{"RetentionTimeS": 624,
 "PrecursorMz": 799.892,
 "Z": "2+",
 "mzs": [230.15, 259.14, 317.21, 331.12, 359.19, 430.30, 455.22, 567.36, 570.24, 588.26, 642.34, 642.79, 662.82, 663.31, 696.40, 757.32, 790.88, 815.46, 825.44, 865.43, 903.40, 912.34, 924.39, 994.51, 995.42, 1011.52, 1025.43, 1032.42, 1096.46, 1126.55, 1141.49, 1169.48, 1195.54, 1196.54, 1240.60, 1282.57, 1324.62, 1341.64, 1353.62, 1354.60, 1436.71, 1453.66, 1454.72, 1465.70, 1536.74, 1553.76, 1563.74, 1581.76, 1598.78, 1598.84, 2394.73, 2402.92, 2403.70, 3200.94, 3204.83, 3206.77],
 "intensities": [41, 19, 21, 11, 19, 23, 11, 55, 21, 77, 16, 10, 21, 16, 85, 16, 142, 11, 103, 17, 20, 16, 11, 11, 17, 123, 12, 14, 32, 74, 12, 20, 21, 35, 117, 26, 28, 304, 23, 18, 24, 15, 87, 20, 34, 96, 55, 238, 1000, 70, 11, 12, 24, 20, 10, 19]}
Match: [+57.0215]-SLTNDWEEHLAVK
Chance of being right: 80%
Runners-up: another sequence or form (confidence 20%)
Precursor neutral mass: 1597.769 Da
Peak annotations: 317.21 [y3]; 430.30 [y4]; 567.36 [y5]; 696.40 [y6]; 825.44 [y7]; 1011.52 [y8]; 1126.55 [y9]; 1240.60 [y10]; 1341.64 [y11]; 1454.72 [y12]; 359.19 [b3]; 588.26 [b5]; 1032.42 [b8]; 1169.48 [b9]; 1282.57 [b10]; 1353.62 [b11]; 1324.62 [y11-17]; 662.82 [y11-17^2]; 1436.71 [y12-18]; 455.22 [b4-18]; 570.24 [b5-18]; 757.32 [b6-17]; 230.15 [a2]; 1141.49 [a9]; 790.88 [p-18^2]; 1598.78 [p]; 331.12 [internal TND]

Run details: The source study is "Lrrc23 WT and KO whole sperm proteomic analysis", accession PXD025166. The sample under study is from Mus musculus. The sample: material: sperm; genotype: wild type; extract: urea lysate, trypsin digest. Digested with trypsin. Acquired on timsTOF Pro.